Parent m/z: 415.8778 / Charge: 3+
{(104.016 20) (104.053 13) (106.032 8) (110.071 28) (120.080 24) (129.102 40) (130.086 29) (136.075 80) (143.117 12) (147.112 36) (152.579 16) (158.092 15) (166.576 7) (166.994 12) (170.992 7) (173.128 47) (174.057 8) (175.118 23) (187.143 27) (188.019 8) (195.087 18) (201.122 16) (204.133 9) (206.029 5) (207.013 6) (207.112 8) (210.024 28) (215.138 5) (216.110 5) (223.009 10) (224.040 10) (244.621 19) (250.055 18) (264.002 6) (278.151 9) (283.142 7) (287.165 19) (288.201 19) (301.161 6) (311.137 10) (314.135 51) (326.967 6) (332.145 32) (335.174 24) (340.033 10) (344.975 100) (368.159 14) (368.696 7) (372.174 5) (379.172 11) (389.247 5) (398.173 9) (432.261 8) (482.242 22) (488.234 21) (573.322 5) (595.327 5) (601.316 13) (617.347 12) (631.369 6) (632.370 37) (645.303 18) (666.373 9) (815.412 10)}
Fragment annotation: 147.112 is y1 +K | 278.151 is y2 +M | 335.174 is y3 +G | 482.242 is y4 +F | 645.303 is y5 +Y | 815.412 is y7 +GI | 195.087 is b2 +HG | 332.145 is b3 +H | 166.576 is b3++ | 216.110 is b4++ +V | 488.234 is b5 +G | 244.621 is b5++ | 601.316 is b6 +I | 301.161 is b6++ | 129.102 is y1-H2O | 130.086 is y1-NH3 | 314.135 is b3-H2O | 573.322 is a6 | 283.142 is YF-CO internal | 311.137 is YF internal | 368.159 is YFG internal | 104.053 is imm(M) | 110.071 is imm(H) | 120.080 is imm(F) | 136.075 is imm(Y)
Best hit: HGHVGIYFGMK
Estimated probability: 99%
PTMs: none; Monoisotopic mass: 1244.6124 Da; Intensity explained: 48%; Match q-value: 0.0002; Precursor neutral mass: 1244.612 Da; Residues whose order the peaks leave open: H1-G2

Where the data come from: Enzyme used for proteolysis: trypsin. Run on Q Exactive HF.